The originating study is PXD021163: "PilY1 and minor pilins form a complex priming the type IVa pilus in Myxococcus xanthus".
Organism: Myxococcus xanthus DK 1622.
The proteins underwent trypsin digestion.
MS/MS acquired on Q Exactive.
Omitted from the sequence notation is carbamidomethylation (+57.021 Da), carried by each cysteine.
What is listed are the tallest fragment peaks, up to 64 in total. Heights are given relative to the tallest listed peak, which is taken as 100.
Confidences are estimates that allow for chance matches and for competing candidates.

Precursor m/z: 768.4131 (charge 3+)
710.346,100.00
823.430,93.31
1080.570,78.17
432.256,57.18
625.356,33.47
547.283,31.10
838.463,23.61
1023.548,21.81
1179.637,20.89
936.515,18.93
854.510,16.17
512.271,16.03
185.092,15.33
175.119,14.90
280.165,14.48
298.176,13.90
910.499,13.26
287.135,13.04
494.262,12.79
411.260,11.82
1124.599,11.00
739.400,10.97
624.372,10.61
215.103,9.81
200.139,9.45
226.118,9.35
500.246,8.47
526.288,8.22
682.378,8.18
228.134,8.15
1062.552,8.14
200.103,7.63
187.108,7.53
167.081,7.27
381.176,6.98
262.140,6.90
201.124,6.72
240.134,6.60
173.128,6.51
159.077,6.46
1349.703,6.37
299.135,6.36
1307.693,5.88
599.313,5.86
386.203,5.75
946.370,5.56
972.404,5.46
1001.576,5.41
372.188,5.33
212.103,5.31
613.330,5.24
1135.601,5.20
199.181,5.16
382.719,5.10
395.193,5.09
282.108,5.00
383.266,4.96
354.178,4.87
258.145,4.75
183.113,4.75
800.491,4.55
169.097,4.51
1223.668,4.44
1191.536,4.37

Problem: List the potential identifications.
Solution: VDPSLLGGVSAQVGSILYDGSIR
Certainty: 99%

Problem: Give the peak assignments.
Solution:
int(SA): 159.077
int(PS-H2O): 167.081
int(SL-CO): 173.128
y1: 175.119
int(SL-H2O): 183.113
int(PS): 185.092
a2: 187.108
int(AQ): 200.103
int(QV-CO): 200.139
int(SL): 201.124
b2: 215.103
int(QV): 228.134
int(VSA-H2O): 240.134
int(VSA): 258.145
int(PSL-H2O): 280.165
int(SAQ): 287.135
int(PSL): 298.176
int(QVGS): 372.188
b4-H2O: 381.176
int(VSAQ): 386.203
int(PSLL): 411.260
y4: 432.256
b5-H2O: 494.262
b5: 512.271
y5: 547.283
b6: 625.356
b7: 682.378
y6: 710.346
b8: 739.400
y7: 823.430
b9: 838.463
y8: 936.515
y9: 1023.548
y10-H2O: 1062.552
y10: 1080.570
b12: 1124.599
y11: 1179.637
b13: 1223.668
y12: 1307.693
b15-H2O: 1349.703

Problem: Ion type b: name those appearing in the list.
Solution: b2, b5, b6, b7, b8, b9, b12 and b13.

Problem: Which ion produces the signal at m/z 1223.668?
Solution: mz=1223.668; ion=b13; description=the first 13 residues (VDPSLLGGVSAQV), charge 1+